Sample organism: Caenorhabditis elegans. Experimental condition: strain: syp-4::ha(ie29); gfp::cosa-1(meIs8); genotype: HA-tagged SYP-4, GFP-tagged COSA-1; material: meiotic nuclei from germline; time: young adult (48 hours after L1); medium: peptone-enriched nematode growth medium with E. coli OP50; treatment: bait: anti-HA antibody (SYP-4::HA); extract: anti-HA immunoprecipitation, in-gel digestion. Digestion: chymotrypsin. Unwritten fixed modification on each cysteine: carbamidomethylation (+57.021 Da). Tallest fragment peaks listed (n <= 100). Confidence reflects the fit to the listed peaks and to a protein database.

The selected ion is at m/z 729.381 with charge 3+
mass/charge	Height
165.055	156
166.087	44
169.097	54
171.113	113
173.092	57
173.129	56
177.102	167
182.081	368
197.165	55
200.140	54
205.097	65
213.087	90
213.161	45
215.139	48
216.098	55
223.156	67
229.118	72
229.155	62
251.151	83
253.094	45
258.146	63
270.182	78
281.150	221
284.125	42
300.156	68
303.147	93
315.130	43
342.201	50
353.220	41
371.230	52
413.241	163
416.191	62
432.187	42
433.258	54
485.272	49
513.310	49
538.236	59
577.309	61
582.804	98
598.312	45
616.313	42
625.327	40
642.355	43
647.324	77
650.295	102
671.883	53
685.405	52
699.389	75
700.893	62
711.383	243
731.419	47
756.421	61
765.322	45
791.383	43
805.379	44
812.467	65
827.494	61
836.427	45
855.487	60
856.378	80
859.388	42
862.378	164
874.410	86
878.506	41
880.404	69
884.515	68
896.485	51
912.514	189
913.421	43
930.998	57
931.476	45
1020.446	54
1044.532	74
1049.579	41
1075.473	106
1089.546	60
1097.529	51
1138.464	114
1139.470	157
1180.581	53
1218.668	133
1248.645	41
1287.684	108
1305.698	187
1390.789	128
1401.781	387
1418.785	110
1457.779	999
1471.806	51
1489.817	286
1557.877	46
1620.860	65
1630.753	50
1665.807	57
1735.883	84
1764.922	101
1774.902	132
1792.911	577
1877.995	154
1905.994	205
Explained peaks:
182.081,y1
281.150,y2
371.230,b3
812.467,b7
1218.668,b11
1305.698,b12
1418.785,b13
1489.817,b14
1620.860,b15
1735.883,b16
1792.911,b17
1905.994,b18
353.220,b3-H2O
896.485,b8-NH3
1287.684,b12-H2O
700.893,b13-H2O++
1471.806,b14-H2O
1774.902,b17-H2O
1390.789,a13
1764.922,a17
1877.995,a18
270.182,int(GIV)
300.156,int(IEG)
315.130,int(EGQ)
577.309,int(PAHSIA)
Putative IDs: {"KIEGQQKTPAHSIAMDGIVY": "confident, 99%"}
Modified residues: none
Elemental formula: C96H156N26O30S
Theoretical neutral mass: 2185.1201 Da
Intensity explained: 34%
Bond coverage: 11 of 19
Source protein: DDB1- and CUL4-associated factor 13 (dcaf-13, Q23494)
Protein positions: 138-157
Organism: Caenorhabditis elegans
Stretches of unproven order: K1-E3, G4-K7, T8-H11